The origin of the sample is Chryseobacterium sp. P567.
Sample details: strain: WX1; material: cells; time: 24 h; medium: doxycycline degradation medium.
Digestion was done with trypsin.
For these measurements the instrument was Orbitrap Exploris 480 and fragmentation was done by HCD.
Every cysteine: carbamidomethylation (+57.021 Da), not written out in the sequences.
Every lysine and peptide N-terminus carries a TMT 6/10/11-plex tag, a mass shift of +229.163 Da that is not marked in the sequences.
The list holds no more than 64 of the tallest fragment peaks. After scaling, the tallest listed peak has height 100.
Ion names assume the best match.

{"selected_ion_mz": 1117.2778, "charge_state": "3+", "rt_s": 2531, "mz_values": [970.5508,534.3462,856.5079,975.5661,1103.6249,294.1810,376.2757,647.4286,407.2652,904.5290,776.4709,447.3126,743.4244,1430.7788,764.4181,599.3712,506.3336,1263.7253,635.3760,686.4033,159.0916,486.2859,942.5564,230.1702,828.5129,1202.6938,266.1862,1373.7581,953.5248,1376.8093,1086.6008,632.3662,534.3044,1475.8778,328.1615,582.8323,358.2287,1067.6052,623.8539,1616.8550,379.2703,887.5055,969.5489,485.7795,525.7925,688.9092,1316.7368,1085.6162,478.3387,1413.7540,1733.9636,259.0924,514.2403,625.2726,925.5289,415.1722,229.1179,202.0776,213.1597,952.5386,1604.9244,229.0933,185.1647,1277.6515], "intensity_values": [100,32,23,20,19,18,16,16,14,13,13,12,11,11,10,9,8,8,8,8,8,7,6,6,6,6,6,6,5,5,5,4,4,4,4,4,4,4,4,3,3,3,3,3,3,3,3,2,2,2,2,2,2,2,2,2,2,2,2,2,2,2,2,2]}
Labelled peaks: {"y1": 376.2757, "y2": 447.3126, "y3": 534.3462, "y4": 647.4286, "y5": 776.4709, "y6": 904.5290, "y7": 975.5661, "y8": 1103.6249, "y9": 1202.6938, "y10": 1316.7368, "y11": 1373.7581, "y12": 1430.7788, "y13": 1616.8550, "b1": 358.2287, "b2": 486.2859, "b3": 599.3712, "b4": 686.4033, "b5": 743.4244, "b6": 856.5079, "b7": 970.5508, "b8": 1067.6052, "b10": 1263.7253, "b11": 1376.8093, "b12": 1475.8778, "b13": 1604.9244, "b14": 1733.9636, "y6-NH3": 887.5055, "y8-H2O": 1085.6162, "y8-NH3": 1086.6008, "y12-NH3": 1413.7540, "b7-H2O": 952.5386, "b7-NH3": 953.5248, "a6": 828.5129, "a7": 942.5564, "int(VL-CO)": 185.1647, "int(VL)": 213.1597, "int(GGN)": 229.0933, "int(VE)": 229.1179, "int(EE)": 259.0924, "int(PPV)": 294.1810, "int(QAQ)": 328.1615, "int(PPVL)": 407.2652, "int(WGGN)": 415.1722, "int(PPVLV)": 506.3336, "int(PPVLVE)": 635.3760, "immonium W": 159.0916, "cleaved tag": 230.1702}
Interpretation: QQLSGLNPPVLVEEWGGNVQAQEISAK, 99%
PTMs: only the fixed ones
Chemical formula: C143[13C]8H243N37[15N]2O46
Monoisotopic mass: 3348.8083 Da
Mass error: +1.0 ppm
Bonds covered: 25 of 26
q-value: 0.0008
Source protein: Translation initiation factor IF-2 (infB, A0A411DR33)
Protein positions: 609-635
Residues the ladder does not order: P9-V10